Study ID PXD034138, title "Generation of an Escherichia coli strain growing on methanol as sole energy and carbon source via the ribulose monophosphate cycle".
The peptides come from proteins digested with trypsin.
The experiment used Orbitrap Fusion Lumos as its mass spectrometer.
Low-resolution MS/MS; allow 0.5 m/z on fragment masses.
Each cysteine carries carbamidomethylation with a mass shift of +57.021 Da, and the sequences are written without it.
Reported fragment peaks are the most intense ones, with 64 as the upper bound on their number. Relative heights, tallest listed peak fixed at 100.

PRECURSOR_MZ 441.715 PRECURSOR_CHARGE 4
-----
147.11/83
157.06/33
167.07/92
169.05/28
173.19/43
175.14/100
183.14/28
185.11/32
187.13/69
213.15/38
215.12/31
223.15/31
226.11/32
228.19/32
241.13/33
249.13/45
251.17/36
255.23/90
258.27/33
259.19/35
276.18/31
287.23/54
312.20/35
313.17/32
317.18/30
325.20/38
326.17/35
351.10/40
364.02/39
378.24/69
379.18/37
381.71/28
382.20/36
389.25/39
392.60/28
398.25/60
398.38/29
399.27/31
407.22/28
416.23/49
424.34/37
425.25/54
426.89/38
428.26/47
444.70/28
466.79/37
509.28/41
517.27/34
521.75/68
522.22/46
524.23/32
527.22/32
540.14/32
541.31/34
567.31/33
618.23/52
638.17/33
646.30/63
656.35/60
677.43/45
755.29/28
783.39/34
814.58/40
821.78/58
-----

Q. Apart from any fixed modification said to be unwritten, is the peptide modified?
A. Yes, oxidation on M15.

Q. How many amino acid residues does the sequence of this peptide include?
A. It contains 16 residues.

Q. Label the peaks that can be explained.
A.
y3 351.10
b2 175.14
b4 425.25
b8++ 444.70
b10++ 521.75
b4-H2O 407.22
y1 or a2 147.11

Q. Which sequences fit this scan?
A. SSIHSYRGPGLEEGM(ox)K (98%)

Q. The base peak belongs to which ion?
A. m/z 175.14 is assigned as b2, that is, the first 2 residues (SS), charge 1+.